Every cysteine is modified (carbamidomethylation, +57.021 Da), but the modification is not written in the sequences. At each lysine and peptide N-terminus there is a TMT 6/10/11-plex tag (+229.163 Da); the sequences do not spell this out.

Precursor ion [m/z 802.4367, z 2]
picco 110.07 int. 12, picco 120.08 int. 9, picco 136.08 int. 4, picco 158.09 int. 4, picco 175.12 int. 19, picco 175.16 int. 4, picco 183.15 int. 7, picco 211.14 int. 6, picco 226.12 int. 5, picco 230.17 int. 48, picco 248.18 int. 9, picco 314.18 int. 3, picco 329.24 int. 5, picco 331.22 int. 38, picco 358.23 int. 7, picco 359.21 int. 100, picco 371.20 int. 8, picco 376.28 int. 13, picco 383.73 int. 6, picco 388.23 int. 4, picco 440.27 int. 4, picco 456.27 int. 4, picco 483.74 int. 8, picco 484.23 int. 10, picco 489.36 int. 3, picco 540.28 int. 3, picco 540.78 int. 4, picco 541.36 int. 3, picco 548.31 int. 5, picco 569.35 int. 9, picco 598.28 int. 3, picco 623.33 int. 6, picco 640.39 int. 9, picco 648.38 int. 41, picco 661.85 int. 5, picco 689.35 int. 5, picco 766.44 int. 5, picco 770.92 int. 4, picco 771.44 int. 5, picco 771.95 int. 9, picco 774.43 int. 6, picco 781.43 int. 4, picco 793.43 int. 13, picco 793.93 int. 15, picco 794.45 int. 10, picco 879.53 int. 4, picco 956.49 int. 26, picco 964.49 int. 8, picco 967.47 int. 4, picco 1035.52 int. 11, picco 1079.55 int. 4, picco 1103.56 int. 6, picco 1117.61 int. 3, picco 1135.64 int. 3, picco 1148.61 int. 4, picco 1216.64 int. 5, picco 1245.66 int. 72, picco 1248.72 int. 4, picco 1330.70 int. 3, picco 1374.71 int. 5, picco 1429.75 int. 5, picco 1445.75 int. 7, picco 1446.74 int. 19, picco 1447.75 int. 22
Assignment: EPLASNDFLGGVR
Chance of being right: 99%
Modified residues: only the fixed ones
Monoisotopic mass: 1602.8569 Da
Precursor error: +1.2 ppm
Explained intensity: 68%
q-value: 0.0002
Taxon: Rattus norvegicus
Precursor neutral mass: 1602.859 Da
Fragment annotation:
120.08  immonium F
158.09  y1-NH3
175.12  y1
183.15  PL-CO internal
211.14  PL internal
230.17  intact tag
314.18  y3-NH3
331.22  a1
359.21  b1
371.20  y4-NH3
388.23  y4
456.27  b2
541.36  a3
569.35  b3
598.28  PLASND internal
623.33  y12++
640.39  b4
648.38  y6
793.43  precursor-H2O++
793.93  precursor-H2O++ isotope
956.49  b7
964.49  y9
1035.52  y10
1103.56  b8
1148.61  y11
1216.64  b9
1245.66  y12
1330.70  b11
1429.75  b12

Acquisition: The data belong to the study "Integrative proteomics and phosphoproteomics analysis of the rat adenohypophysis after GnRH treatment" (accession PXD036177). In terms of species, the sample is from Rattus norvegicus. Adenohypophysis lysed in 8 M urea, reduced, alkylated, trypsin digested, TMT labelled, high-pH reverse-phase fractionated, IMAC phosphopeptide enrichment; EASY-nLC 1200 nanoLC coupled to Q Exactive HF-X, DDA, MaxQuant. The sample: material: adenohypophysis; multiplexed conditions: negative control and GnRH (gonadorelin) treated. Protein cleavage by trypsin. The spectra were recorded with HCD fragmentation.